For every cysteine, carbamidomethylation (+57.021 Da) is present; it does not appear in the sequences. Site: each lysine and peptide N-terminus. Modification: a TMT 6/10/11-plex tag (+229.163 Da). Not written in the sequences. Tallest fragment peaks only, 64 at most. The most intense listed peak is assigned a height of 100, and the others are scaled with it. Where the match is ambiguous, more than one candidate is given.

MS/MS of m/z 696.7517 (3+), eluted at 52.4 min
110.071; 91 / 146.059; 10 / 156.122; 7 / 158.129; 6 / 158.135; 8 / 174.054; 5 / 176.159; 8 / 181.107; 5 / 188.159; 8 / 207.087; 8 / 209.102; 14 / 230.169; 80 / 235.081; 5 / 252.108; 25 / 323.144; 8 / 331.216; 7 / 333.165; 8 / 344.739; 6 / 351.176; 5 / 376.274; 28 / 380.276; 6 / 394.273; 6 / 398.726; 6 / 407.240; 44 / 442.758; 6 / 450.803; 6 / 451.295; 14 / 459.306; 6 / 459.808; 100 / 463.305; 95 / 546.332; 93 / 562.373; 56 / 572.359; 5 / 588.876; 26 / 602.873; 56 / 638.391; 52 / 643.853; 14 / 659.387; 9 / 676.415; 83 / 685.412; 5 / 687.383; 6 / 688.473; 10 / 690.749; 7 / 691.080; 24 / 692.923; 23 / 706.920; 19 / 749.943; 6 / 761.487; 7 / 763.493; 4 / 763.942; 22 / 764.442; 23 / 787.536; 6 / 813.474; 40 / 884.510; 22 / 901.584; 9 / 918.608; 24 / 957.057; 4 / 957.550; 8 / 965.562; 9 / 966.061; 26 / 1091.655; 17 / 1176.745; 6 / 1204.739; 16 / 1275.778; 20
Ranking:
* TKVNW[Trp->Kynurenin]LAHNVSK | fairly confident, 90%
Modified residues: oxidation to kynurenine on W5
Molecular formula: C86[13C]12H161N22[15N]3O24
Monoisotopic mass: 2087.2460 Da
Precursor mass error: -6.1 ppm
Explained intensity: 74%
Cleavages seen: 11 of 11
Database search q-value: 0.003
Fragment annotation: 463.31 [y2], 546.33 [b5^2+], 110.07 [imm H], 676.42 [y4], 230.17 [cleaved tag], 602.87 [b6^2+], 562.37 [y3], 638.39 [b7^2+], 407.24 [y5^2+], 813.47 [y5], 376.27 [y1], 252.11 [HN internal], 691.08 [prec-NH3^3+], 764.44 [b9^2+ isotope], 884.51 [y6], 763.94 [b9^2+], 1275.78 [b7], 706.92 [b8^2+], 1091.66 [b5], 1204.74 [b6], 209.10 [AH internal], 451.30 [b4^2+], 688.47 [b2], 901.58 [b4], 659.39 [y4-NH3], 323.14 [AHN internal], 331.22 [b1], 690.75 [prec-H2O^3+], 398.73 [y5-NH3^2+], 394.27 [b3^2+], 787.54 [b3], 344.74 [b2^2+], 1176.75 [a6], 442.76 [y6^2+], 351.18 [HNV internal], 181.11 [AH-CO internal]

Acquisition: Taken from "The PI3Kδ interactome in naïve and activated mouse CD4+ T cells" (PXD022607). This one is from Mus musculus. Conditions of this sample: material: CD4+ T cell blasts; extract: streptavidin affinity purification; mixed: p110δ-AviTag vs control pull-down, unstimulated vs TCR-stimulated. enzyme=trypsin. Fragmentation: HCD; instrument: Q Exactive Plus.